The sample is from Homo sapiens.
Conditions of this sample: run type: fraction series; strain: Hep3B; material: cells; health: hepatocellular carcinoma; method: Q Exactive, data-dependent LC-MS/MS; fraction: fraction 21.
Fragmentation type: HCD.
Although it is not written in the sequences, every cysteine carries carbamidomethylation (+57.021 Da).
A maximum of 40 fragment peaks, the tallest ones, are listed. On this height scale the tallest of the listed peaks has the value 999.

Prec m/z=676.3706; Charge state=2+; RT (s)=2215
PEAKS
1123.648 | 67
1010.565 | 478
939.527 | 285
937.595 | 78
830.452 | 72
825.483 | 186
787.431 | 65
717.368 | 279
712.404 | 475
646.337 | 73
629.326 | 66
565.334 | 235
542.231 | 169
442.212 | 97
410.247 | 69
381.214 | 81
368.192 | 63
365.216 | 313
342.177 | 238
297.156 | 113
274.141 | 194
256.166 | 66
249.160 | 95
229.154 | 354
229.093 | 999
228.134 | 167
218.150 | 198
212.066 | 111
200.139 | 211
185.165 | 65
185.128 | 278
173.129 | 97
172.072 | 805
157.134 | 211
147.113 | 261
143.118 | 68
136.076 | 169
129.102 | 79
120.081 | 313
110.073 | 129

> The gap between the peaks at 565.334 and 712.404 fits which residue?
Delta = 147.070; match: phenylalanine (F) (residue mass 147.068).

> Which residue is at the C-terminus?
K = lysine.

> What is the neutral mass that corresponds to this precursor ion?
1350.727 Da, found by subtracting 1.00728 from the m/z and multiplying the difference by 2.

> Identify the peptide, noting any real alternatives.
* NGGLANIFTVFAK | 99%

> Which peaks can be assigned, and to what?
y1 at 147.11; y2 at 218.15; y3 at 365.22; y5 at 565.33; y6 at 712.40; y7 at 825.48; y8 at 939.53; y9 at 1010.57; y10 at 1123.65; b2 at 172.07; b3 at 229.09; b4 at 342.18; y1-H2O at 129.10; y2-H2O at 200.14; b3-NH3 at 212.07; internal LA-CO at 157.13; internal LA at 185.13; internal NI at 228.13; imm. F at 120.08

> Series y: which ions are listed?
y1, y2, y3, y5, y6, y7, y8, y9 and y10.

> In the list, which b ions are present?
b2, b3 and b4.

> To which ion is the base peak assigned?
m/z 229.093 = b3; the first 3 residues (NGG), charge 1+.